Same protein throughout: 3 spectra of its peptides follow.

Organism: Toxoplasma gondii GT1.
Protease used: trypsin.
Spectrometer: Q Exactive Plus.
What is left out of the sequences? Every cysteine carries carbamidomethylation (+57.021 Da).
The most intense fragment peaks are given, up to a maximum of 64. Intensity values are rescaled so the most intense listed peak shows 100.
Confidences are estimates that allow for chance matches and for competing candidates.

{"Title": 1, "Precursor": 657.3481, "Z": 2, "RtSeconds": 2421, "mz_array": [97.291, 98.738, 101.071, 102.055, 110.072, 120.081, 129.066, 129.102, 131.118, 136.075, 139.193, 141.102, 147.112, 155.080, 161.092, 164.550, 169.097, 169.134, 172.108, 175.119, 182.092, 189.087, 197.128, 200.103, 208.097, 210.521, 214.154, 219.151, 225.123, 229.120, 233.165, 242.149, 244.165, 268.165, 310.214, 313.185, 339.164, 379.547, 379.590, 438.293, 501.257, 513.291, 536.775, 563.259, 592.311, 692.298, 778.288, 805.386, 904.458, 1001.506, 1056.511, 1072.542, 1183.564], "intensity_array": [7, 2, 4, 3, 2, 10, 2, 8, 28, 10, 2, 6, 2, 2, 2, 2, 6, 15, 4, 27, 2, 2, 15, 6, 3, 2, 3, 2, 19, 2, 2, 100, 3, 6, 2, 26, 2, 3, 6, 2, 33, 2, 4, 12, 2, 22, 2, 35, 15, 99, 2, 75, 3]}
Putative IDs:
1) IQAPVIECLDR [0.99]
Peaks accounted for:
Imm-Q 101.07
Imm-E 102.06
int(AP-CO) 141.10
int(AP) 169.10
int(PV-CO) 169.13
int(QA-CO) 172.11
y(1) 175.12
int(PV) 197.13
int(QA) 200.10
a(2) 214.15
b(2)-NH3 225.12
int(LD) 229.12
b(2) 242.15
int(APV) 268.17
int(PVI) 310.21
b(3) 313.19
y(8)^2+ 501.26
y(9)^2+ 536.78
y(4) 563.26
y(5) 692.30
y(6) 805.39
y(7) 904.46
y(8) 1001.51
y(9) 1072.54
y(10)-NH3 1183.56

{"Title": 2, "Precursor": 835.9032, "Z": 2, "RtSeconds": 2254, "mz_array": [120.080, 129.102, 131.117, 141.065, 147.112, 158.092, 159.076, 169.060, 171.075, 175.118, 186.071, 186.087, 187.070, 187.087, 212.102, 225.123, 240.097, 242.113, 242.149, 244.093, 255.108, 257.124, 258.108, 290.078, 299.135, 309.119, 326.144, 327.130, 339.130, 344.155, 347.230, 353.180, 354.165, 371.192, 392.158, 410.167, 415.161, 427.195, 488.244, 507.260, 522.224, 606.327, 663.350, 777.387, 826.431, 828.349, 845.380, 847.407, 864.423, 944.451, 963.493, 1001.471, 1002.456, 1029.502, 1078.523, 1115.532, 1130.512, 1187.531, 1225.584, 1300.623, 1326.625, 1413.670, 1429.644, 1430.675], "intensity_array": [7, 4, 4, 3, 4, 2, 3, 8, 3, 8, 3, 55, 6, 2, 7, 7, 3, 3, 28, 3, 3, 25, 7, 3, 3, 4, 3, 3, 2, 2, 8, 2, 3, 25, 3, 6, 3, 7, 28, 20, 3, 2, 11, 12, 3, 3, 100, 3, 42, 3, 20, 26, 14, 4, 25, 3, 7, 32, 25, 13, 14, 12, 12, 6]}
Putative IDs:
1) LQELGEGVPMEPSER [0.99]
Peaks accounted for:
y(1)-NH3 158.09
int(GE-CO) 159.08
int(GE-H2O) 169.06
y(1) 175.12
int(GE) 187.07
b(2)-NH3 225.12
int(QE-H2O) 240.10
b(2) 242.15
int(GEG) 244.09
int(QE) 258.11
b(3)-H2O 353.18
b(3)-NH3 354.17
b(3) 371.19
y(4) 488.24
b(8) 826.43
y(7)-NH3 828.35
y(7) 845.38
y(8) 944.45
y(9) 1001.47
y(10) 1130.51
y(11) 1187.53
y(12) 1300.62
Apparently also in the isolation window: ANASTFDVSNGVCSLK/2 at m/z 835.40, with y(1) 147.11, b(2) 186.09, b(3) 257.12, b(4) 344.16, y(3) 347.23, y(4) 507.26, y(5) 606.33, y(6) 663.35, y(7) 777.39, y(8) 864.42, y(9) 963.49, y(10) 1078.52, y(11) 1225.58, y(12) 1326.63, y(13) 1413.67

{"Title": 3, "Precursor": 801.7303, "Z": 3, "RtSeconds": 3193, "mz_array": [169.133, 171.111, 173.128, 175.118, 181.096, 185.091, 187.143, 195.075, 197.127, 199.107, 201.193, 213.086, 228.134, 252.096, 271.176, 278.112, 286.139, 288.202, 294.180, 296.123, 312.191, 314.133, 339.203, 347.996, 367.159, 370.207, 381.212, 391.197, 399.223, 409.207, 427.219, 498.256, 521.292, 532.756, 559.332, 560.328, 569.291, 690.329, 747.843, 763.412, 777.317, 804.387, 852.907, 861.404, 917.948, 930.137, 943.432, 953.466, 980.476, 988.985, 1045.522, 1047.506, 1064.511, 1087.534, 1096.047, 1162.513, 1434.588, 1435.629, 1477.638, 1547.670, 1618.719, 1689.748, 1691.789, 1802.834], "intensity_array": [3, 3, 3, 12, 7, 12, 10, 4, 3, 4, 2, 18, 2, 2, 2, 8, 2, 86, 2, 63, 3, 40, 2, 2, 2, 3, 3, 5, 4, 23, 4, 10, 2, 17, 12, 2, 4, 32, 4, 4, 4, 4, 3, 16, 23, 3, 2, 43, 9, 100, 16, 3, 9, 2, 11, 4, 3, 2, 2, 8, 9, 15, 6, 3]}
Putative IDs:
1) DPTIAALNLDTVDENFDRDLR [0.99]
Peaks accounted for:
int(PT-CO) 171.11
y(1) 175.12
int(PT-H2O) 181.10
a(2) 185.09
b(2)-H2O 195.08
int(PT) 199.11
b(2) 213.09
int(LN) 228.13
y(2)-NH3 271.18
a(3) 286.14
y(2) 288.20
int(PTI-H2O) 294.18
b(3)-H2O 296.12
int(PTI) 312.19
b(3) 314.13
int(AALN) 370.21
a(4) 399.22
b(4)-H2O 409.21
b(4) 427.22
b(5) 498.26
y(8)^2+ 532.76
y(4) 559.33
b(6) 569.29
y(11)^2+ 690.33
y(12)^2+ 747.84
y(13)^2+ 804.39
y(14)^2+ 861.40
y(15)^2+ 917.95
y(16)^2+ 953.47
y(17)-NH3^2+ 980.48
y(17)^2+ 988.99
y(18)^2+ 1045.52
y(8) 1064.51
y(19)-NH3^2+ 1087.53
y(19)^2+ 1096.05
y(9)-NH3 1162.51
y(12)-NH3 1477.64

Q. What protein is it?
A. Dynamin-related protein DRPB (TGGT1_321620, A0A125YT61).

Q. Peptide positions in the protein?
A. LQELGEGVPMEPSER (350-364), IQAPVIECLDR (464-474), DPTIAALNLDTVDENFDRDLR (712-732).

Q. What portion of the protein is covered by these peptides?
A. The protein has 860 residues and they cover 47 of them (5%).